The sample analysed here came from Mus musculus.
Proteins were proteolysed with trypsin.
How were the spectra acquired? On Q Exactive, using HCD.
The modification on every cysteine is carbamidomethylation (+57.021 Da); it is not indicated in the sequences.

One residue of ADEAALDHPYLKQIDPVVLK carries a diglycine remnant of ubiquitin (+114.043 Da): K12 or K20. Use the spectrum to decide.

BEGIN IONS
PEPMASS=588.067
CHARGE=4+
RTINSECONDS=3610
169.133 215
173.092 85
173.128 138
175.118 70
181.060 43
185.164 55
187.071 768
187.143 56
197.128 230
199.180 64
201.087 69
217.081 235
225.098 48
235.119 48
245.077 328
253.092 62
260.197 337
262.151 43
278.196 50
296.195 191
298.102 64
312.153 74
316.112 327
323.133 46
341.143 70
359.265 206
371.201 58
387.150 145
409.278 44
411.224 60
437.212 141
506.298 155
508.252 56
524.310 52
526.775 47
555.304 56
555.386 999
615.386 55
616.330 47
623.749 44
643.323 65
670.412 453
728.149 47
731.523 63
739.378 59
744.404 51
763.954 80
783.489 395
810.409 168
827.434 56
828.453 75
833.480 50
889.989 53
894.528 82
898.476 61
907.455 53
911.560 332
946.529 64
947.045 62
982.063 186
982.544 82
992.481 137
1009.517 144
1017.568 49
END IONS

Placement on K12 fits y5 at 555.386, y6 at 670.412 and y7 at 783.489; placement on K20 does not. Answer: K12 (ADEAALDHPYLK(+114.04)QIDPVVLK).

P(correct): 99%
Identified fragments:
y2 260.197
y3 359.265
y5 555.386
y5(2+) 278.196
y6 670.412
y7 783.489
y8 911.560
y12(2+) 763.954
y14(2+) 889.989
y15(2+) 946.529
y16(2+) 982.063
y17(2+) 1017.568
b2 187.071
b3 316.112
b4 387.150
y8-NH3 894.528
b3-H2O 298.102
internal PV-CO 169.133
internal EA-CO 173.092
internal PV 197.128
internal EA 201.087
internal DE-CO 217.081
internal DH-CO 225.098
internal HP 235.119
internal DE 245.077
internal DH 253.092
internal PVV 296.195
internal DPV 312.153
internal K(+114.04)Q 371.201
internal PVVL 409.278
internal DPVV 411.224
internal ALDH 437.212
internal PYLK(+114.04)Q 744.404